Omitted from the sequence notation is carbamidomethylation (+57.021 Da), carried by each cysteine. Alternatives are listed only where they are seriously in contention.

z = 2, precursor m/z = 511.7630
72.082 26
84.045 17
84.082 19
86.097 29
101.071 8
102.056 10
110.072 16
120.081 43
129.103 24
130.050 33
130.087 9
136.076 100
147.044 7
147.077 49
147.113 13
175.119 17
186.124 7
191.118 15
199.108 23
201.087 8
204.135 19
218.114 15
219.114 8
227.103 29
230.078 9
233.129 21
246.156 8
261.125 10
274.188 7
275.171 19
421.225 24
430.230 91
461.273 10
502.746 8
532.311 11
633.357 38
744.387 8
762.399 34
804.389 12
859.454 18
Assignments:
136.076 imm Y
430.230 y9^2
633.357 y7
762.399 y8
227.103 PE internal
72.082 imm V
129.103 y1-H2O
421.225 y9-H2O^2
199.108 PE-CO internal
233.129 a2
204.135 y2
84.082 imm K-NH3
275.171 y3
859.454 y9
84.045 imm E-H2O
147.113 y1
532.311 y6
461.273 y5
261.125 b2
102.056 imm E
130.087 y1-NH3
744.387 y8-H2O
186.124 y2-H2O
Top hit: YPETASVAGK
Est. probability: 99%
Chemical formula: C45H71N11O16
Calculated monoisotopic mass: 1021.5080 Da
Precursor error: +3.3 ppm
Share of listed intensity explained: 66%
Protein match: Chalcone isomerase domain-containing protein (MXAN_4947, Q1D2M0)
Position in protein: 28-37
Taxon: Myxococcus xanthus
Observed mass: 1021.511 Da
Residues the ladder does not order: S6-V7

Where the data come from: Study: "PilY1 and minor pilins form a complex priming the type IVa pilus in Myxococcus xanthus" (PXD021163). The biological material was derived from Myxococcus xanthus DK 1622. Proteins were cut into peptides with trypsin. Run on Q Exactive.